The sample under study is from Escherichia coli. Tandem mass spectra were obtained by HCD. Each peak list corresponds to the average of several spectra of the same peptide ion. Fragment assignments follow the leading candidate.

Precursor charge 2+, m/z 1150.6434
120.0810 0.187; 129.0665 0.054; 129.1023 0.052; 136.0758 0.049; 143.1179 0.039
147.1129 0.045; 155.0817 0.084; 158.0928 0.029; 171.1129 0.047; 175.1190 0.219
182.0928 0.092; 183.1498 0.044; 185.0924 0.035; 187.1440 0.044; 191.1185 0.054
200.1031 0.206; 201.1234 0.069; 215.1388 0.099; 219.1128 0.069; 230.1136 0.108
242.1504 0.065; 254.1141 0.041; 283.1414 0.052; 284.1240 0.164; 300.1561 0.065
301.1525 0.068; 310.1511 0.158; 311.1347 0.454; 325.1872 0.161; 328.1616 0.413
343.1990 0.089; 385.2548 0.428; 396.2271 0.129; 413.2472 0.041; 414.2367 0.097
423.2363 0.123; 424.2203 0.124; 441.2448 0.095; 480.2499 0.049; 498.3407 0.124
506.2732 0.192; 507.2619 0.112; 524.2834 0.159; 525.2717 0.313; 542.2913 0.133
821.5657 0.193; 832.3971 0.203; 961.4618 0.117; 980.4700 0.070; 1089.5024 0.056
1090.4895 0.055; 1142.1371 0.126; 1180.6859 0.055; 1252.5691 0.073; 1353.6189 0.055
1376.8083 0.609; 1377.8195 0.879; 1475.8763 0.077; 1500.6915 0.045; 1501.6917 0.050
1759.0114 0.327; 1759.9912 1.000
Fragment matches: 155.0817 -> internal-PG; 158.0928 -> y1-NH3+; 175.1190 -> y1+; 182.0928 -> b2-H2O+; 187.1440 -> internal-LT-CO; 200.1031 -> b2+; 215.1388 -> internal-LT; 242.1504 -> internal-QL; 284.1240 -> internal-PGE; 310.1511 -> b3-H2O+; 311.1347 -> b3-NH3+; 325.1872 -> internal-QLT-H2O; 328.1616 -> b3+; 343.1990 -> internal-QLT; 385.2548 -> y3+; 413.2472 -> a4+; 414.2367 -> internal-AQLT; 423.2363 -> b4-H2O+; 424.2203 -> b4-NH3+; 441.2448 -> b4+; 480.2499 -> internal-PGEVP; 498.3407 -> y4+; 524.2834 -> b5-H2O+; 525.2717 -> b5-NH3+; 542.2913 -> b5+; 821.5657 -> y7+; 1142.1371 -> p-NH3++; 1180.6859 -> y10+; 1376.8083 -> y12+; 1377.8195 -> y12+ iso1; 1475.8763 -> y13+
Putative IDs:
1) QAQLTPGEVPVC[Carbamidomethyl]AQPLLIPLR: 99%
Calculated monoisotopic mass: 2299.2722 Da
Stretches of unproven order: Q1-A2, P6-E8, P10-V11, C12-Q14, P15-L17, P19-L20